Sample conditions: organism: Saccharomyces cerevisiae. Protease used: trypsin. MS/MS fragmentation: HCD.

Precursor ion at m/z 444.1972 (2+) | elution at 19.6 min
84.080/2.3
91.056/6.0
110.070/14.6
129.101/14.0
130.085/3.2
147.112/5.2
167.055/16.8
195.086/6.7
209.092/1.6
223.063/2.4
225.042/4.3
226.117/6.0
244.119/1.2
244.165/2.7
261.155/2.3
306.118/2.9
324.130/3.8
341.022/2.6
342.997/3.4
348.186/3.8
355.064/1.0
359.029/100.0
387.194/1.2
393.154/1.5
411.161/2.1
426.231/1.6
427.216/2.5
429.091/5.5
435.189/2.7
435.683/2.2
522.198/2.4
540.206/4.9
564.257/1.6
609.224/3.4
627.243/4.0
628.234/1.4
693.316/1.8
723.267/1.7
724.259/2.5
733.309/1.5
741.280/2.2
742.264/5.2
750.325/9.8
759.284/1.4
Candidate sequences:
  HGESESNK (0.99)
Modifications: none; Calculated mass: 886.3781 Da; Precursor error: +2.0 ppm; Explained intensity: 38%; Bonds covered: 7 of 7; Measured neutral mass: 886.380 Da
Peak labels: y1 147.112, y2 261.155, y3 348.186, y5 564.257, y6 693.316, y7 750.325, b2 195.086, b3 324.130, b4 411.161, b5 540.206, b6 627.243, b7 741.280, y1-H2O 129.101, y1-NH3 130.085, y7-NH3 733.309, b3-H2O 306.118, b4-H2O 393.154, b5-H2O 522.198, b6-H2O 609.224, b7-H2O 723.267, b7-NH3 724.259, prec-H2O++ 435.189, prec-NH3++ 435.683, immonium K-NH3 84.080, immonium H 110.070